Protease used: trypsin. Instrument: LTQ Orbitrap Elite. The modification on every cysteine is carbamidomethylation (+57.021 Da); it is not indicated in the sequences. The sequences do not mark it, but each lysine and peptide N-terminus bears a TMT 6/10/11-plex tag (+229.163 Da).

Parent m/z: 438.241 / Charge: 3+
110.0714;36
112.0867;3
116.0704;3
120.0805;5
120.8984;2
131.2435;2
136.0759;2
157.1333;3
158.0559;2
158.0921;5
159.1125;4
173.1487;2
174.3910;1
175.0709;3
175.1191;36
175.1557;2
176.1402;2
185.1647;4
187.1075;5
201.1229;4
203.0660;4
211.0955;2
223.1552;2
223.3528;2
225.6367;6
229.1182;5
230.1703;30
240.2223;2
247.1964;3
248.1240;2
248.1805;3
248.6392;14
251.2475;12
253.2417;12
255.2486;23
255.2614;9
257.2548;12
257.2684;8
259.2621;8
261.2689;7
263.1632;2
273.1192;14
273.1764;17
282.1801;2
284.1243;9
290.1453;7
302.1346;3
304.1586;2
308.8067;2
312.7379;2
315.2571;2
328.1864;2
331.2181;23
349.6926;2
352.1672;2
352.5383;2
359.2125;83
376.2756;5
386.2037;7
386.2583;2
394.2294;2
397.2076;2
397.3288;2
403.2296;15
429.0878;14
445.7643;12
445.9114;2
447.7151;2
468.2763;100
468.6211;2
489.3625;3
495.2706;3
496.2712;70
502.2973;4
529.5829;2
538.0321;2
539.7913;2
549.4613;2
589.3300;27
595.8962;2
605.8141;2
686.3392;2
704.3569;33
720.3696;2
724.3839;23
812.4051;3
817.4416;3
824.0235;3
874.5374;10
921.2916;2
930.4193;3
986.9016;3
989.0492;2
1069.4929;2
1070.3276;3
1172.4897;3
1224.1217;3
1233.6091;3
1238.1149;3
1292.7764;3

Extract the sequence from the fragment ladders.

Precursor neutral mass is 1311.701 Da (m/z 438.241, charge state 3+).

y series, read from the C-terminus, beginning at water plus a proton (19.018):
y1 175.1191: +156.1013 = R
y2 290.1453: +115.0262 = D
y3 403.2296: +113.0843 = L/I
y4 502.2973: +99.0677 = V
y5 589.3300: +87.0327 = S
y6 704.3569: +115.0269 = D
y7 817.4416: +113.0847 = L/I
Step from the last y ion to MH+: 495.27 = a gap consistent with E + H, after taking off the terminal +229.16

b series, reading in from the N-terminus, initial value a proton (1.007):
b1 359.2125: +358.2052 = E with the terminal +229.16
b2 496.2712: +137.0587 = H
b4 724.3839: +228.1127 = a gap consistent with D + L/I, or E + V, or M + P

The peptide matched here is EHIDSVLDR; its mass is calculated as 1311.699 Da. Note that the steps do not separate L from I.

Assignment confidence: 99%
Annotation: y1 = 175.1191, y2 = 290.1453, y3 = 403.2296, y4 = 502.2973, y5 = 589.3300, y6 = 704.3569, y7 = 817.4416, b1 = 359.2125, b2 = 496.2712, b2(2+) = 248.6392, b4 = 724.3839, y1-17 = 158.0921, y2-17 = 273.1192, y3-17 = 386.2037, y6-18 = 686.3392, b5-18(2+) = 397.2076, a1 = 331.2181, a2 = 468.2763, internal-SV-28 = 159.1125, internal-DS-28 = 175.0709, internal-SV = 187.1075, internal-ID-28 = 201.1229, internal-DS = 203.0660, internal-ID = 229.1182, internal-DSV-18 = 284.1243, internal-DSV = 302.1346, internal-VLD = 328.1864, immonium H = 110.0714, immonium R-17 = 112.0867, intact tag = 230.1703